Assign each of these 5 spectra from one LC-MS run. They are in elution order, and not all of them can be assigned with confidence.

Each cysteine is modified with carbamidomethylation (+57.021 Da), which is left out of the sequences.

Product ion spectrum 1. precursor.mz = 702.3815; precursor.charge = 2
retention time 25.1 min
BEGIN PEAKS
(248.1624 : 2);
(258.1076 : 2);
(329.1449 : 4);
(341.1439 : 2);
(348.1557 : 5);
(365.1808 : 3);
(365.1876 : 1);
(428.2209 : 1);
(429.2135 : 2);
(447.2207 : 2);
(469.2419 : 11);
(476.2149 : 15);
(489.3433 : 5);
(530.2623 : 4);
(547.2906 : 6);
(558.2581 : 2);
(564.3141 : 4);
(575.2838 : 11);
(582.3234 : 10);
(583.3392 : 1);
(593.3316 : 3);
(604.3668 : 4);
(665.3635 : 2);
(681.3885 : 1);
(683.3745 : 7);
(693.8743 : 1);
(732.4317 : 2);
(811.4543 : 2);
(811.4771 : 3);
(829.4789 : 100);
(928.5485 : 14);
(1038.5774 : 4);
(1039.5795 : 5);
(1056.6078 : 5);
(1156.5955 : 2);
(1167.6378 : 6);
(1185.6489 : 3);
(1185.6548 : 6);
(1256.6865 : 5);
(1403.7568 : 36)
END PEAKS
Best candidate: FAEQVPQDKITK
ID confidence: confident
Marked peaks: y2 at 248.1624, int EQ at 258.1076, int AEQ at 329.1449, int PQD at 341.1439, b3 at 348.1557, int PQDK at 469.2419, b4 at 476.2149, y4 at 489.3433, a5 at 547.2906, b5-17 at 558.2581, b5 at 575.2838, int PQDKI at 582.3234, y10^2 at 593.3316, y5 at 604.3668, int PQDKIT at 683.3745, precursor-17^2 at 693.8743, y6 at 732.4317, y7 at 829.4789, y8 at 928.5485, y9-17 at 1039.5795, y9 at 1056.6078, b10 at 1156.5955, y10-18 at 1167.6378, y10 at 1185.6489, y11 at 1256.6865, precursor at 1403.7568

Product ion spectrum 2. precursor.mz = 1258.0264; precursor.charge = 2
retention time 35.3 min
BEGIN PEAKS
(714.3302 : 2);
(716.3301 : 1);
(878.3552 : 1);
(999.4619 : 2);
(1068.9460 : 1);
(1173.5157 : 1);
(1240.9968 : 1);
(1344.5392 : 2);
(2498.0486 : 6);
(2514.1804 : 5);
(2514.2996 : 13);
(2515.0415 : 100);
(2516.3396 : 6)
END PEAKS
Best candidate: TDYYTAYTSYDGDGIDCHVNGK
ID confidence: tentative
Marked peaks: y6 at 714.3302, b7 at 878.3552, y9 at 999.4619, b11 at 1344.5392, precursor at 2515.0415

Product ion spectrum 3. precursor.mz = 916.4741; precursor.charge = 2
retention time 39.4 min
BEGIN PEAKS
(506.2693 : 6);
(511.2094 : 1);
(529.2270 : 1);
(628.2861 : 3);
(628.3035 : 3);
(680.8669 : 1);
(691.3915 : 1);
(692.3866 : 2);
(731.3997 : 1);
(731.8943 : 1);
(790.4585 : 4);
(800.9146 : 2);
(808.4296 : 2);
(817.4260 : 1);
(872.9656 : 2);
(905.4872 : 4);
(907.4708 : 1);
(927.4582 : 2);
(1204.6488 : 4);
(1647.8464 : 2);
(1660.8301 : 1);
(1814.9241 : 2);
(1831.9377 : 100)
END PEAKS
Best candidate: SPGETGVWLDVGKPYAR
ID confidence: confident
Marked peaks: y4 at 506.2693, b6-18 at 511.2094, b6 at 529.2270, b7 at 628.2861, y12^2 at 680.8669, y6 at 691.3915, y13^2 at 731.3997, y7 at 790.4585, y16^2 at 872.9656, y8 at 905.4872, precursor-18^2 at 907.4708, b9 at 927.4582, y10 at 1204.6488, y15 at 1647.8464, precursor at 1831.9377

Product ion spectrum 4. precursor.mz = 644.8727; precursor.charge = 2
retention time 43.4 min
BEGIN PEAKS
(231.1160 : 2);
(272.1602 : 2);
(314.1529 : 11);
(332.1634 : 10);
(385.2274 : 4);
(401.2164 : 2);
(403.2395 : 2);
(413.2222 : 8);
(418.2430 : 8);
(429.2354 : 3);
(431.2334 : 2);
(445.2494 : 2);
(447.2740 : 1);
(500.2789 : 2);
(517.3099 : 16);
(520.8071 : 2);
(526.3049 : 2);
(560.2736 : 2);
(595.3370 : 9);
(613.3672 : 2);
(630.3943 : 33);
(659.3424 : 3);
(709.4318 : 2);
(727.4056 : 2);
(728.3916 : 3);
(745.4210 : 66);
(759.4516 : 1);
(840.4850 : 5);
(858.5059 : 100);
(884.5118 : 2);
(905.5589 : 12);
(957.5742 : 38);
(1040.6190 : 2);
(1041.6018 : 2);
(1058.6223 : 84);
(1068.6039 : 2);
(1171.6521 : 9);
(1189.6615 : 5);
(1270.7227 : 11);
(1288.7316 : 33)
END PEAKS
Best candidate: VMTVLDIVKDR
ID confidence: confident
Marked peaks: b2 at 231.1160, b3-18 at 314.1529, b3 at 332.1634, y3-17 at 401.2164, a4 at 403.2395, b4-18 at 413.2222, y3 at 418.2430, int TVLD at 429.2354, b4 at 431.2334, int MTVL at 445.2494, y4-17 at 500.2789, y4 at 517.3099, y9-18^2 at 520.8071, b5-18 at 526.3049, y10^2 at 595.3370, y5-17 at 613.3672, y5 at 630.3943, b6 at 659.3424, y6-18 at 727.4056, y6-17 at 728.3916, y6 at 745.4210, y7 at 858.5059, y8 at 957.5742, y9-18 at 1040.6190, y9-17 at 1041.6018, y9 at 1058.6223, y10-18 at 1171.6521, y10 at 1189.6615, precursor at 1288.7316

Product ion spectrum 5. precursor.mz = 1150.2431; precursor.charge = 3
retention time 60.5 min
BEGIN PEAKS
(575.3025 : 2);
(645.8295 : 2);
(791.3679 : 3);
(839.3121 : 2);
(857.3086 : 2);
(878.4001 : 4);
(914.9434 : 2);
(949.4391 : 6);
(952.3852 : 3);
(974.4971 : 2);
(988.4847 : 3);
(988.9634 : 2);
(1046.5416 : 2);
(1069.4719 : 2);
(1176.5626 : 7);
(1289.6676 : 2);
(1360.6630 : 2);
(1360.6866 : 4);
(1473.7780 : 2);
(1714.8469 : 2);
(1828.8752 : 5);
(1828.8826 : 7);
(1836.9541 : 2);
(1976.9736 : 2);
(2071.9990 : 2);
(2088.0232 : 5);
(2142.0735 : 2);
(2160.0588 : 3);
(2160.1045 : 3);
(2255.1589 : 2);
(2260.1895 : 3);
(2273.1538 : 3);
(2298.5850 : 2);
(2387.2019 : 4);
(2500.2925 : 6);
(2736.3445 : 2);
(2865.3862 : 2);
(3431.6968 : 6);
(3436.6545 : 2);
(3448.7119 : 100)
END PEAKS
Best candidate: LAEASIEGEKLGDDAITDFLAINLASTDYAGHK
ID confidence: fairly confident
Marked peaks: y7 at 791.3679, y8 at 878.4001, b18^2 at 914.9434, y9 at 949.4391, b19^2 at 988.4847, y11 at 1176.5626, y13 at 1360.6866, y14 at 1473.7780, b18 at 1828.8826, b20-17 at 2071.9990, b21-18 at 2142.0735, b21 at 2160.0588, b22-18 at 2255.1589, b22 at 2273.1538, b23 at 2387.2019, b24 at 2500.2925, precursor at 3448.7119

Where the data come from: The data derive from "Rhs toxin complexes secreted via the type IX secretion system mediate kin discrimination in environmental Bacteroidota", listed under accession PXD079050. The biological source of the sample is Chryseobacterium nematophagum. Sample details: material: culture supernatant (secreted proteins); time: overnight culture; extract: TCA precipitation. The peptides result from digestion with trypsin. Which instrument? timsTOF HT.